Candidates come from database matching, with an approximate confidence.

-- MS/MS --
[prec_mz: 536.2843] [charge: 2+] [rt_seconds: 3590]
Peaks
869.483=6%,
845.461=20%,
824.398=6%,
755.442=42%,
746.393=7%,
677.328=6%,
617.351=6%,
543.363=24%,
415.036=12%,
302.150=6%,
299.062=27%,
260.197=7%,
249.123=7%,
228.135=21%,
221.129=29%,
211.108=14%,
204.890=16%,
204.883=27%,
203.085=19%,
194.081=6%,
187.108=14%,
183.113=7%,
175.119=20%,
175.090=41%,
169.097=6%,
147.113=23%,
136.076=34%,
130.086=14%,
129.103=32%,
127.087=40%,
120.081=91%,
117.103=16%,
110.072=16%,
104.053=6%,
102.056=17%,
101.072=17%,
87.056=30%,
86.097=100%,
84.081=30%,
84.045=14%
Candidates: {"AMNPDAILAR": "high"}
Modified residues: none | Chemical formula: C45H78N14O14S | Monoisotopic mass: 1070.5543 Da | Precursor mass error: -0.2 ppm | Intensity explained: 33% | Bond coverage: 4 of 9 | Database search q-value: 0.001 | Order not fixed by the main ion series: A1-M2, P4-D5, A6-A9
Assigned peaks:
y1 175.119
y5 543.363
y7 755.442
y8 869.483
b2 203.085
a2 175.090
L/I immonium 86.097
N immonium 87.056
M immonium 104.053

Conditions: Proteins were digested with trypsin. The peptides were measured on Q Exactive.